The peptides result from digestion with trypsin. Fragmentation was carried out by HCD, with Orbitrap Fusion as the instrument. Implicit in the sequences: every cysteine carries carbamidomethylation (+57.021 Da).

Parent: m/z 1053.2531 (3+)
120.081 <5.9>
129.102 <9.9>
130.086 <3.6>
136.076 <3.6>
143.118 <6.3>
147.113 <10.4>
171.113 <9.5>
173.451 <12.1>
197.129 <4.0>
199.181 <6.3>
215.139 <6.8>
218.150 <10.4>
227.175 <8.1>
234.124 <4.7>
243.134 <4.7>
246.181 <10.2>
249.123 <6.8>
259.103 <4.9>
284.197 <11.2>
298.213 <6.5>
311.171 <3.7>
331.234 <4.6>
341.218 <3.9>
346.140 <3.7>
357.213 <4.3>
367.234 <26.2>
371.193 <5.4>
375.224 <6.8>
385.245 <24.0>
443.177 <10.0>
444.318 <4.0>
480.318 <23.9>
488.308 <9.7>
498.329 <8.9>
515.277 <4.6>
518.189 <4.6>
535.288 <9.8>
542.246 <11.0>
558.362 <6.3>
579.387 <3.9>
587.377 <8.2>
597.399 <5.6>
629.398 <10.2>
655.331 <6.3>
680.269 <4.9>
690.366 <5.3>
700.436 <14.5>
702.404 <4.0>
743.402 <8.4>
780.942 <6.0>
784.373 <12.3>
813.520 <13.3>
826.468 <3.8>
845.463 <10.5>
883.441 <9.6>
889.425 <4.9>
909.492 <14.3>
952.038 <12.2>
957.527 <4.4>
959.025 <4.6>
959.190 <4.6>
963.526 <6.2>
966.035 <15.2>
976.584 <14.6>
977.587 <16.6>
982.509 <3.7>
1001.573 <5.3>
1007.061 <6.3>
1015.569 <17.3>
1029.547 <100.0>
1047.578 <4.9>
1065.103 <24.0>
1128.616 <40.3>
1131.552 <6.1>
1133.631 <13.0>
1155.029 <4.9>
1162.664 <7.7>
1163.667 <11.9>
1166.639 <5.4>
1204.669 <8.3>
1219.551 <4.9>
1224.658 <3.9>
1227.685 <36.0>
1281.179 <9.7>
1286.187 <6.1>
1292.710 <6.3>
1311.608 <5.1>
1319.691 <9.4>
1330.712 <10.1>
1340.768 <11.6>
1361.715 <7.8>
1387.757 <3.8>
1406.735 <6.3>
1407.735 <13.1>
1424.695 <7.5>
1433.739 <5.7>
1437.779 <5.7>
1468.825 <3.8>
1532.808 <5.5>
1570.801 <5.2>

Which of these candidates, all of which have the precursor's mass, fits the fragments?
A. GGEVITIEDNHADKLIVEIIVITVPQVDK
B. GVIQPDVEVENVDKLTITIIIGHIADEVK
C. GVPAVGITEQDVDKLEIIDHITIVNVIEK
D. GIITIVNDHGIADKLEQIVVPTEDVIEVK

Best fit: D
Matches (b and y ions) = 1 for A, 3 for B, 2 for C and 33 for D.

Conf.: high, 99%
Fragment ions: y1+ 147.113, y2+ 246.181, y3+ 375.224, y4+ 488.308, y5+ 587.377, y6+ 702.404, y9+ 1029.547, y9++ 515.277, y10+ 1128.616, y11+ 1227.685, y12+ 1340.768, y13+ 1468.825, y21++ 1166.639, y23++ 1281.179, y24++ 1330.712, y26++ 1437.779, b2+ 171.113, b3+ 284.197, b4+ 385.245, b5+ 498.329, b6+ 597.399, b8+ 826.468, b9+ 963.526, b11+ 1133.631, b12+ 1204.669, b13+ 1319.691, b15++ 780.942, b16++ 845.463, b17++ 909.492, b18++ 966.035, b19++ 1015.569, b20++ 1065.103, b24++ 1286.187, y1-H2O+ 129.102, y1-NH3+ 130.086, y3-H2O+ 357.213, b4-H2O+ 367.234, b5-H2O+ 480.318, b6-H2O+ 579.387, b18-NH3++ 957.527, b19-NH3++ 1007.061, a2+ 143.118, precursor-NH3+++ 1047.578, int(VP) 197.129, int(II-CO) 199.181, int(IT) 215.139, int(II) 227.175, int(LE) 243.134, int(QIV) 341.218, int(LEQ) 371.193, int(PTED) 443.177, int(PTEDV) 542.246, int(PTEDVI) 655.331